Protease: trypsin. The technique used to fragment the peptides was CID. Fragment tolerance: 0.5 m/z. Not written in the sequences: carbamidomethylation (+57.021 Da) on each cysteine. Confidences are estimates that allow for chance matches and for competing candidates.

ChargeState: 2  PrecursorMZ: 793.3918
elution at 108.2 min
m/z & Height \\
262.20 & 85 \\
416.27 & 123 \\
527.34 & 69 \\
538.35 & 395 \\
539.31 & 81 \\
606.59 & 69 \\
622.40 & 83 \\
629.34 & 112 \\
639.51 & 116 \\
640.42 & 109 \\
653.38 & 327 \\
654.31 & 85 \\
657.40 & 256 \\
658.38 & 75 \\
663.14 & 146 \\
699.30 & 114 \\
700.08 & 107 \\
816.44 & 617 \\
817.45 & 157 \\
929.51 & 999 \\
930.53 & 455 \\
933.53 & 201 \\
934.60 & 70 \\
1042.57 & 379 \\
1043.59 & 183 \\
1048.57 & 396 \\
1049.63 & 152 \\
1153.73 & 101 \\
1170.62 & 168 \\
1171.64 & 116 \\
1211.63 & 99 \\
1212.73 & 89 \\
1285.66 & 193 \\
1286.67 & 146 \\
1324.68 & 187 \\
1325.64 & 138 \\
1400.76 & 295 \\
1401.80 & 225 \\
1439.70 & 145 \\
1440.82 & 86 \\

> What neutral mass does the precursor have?
Evaluating 2 × (m/z − 1.00728) gives 1584.769 Da.

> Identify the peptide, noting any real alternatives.
1. GKDDQILYDYLDK (near certain)

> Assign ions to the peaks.
262.20 (y2); 538.35 (y4); 653.38 (y5); 816.44 (y6); 929.51 (y7); 1042.57 (y8); 1170.62 (y9); 1285.66 (y10); 1400.76 (y11); 416.27 (b4); 657.40 (b6); 933.53 (b8); 1048.57 (b9); 1211.63 (b10); 606.59 (b10(2+)); 1324.68 (b11); 663.14 (b11(2+)); 1439.70 (b12); 527.34 (b5-NH3); 629.34 (a6); 539.31 (y4+i); 654.31 (y5+i); 658.38 (b6+i); 817.45 (y6+i); 930.53 (y7+i); 934.60 (b8+i); 1043.59 (y8+i); 1049.63 (b9+i); 1171.64 (y9+i); 1212.73 (b10+i); 1286.67 (y10+i); 1325.64 (b11+i); 1401.80 (y11+i); 1440.82 (b12+i)

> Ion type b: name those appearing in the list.
b4, b6, b8, b9, b10, b11 and b12.

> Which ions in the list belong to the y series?
y2, y4, y5, y6, y7, y8, y9, y10 and y11.

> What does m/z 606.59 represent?
The ion b10(2+) accounts for m/z 606.59: the first 10 residues (GKDDQILYDY), charge 2+.

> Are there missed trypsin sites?
Missed sites: 1, after K2.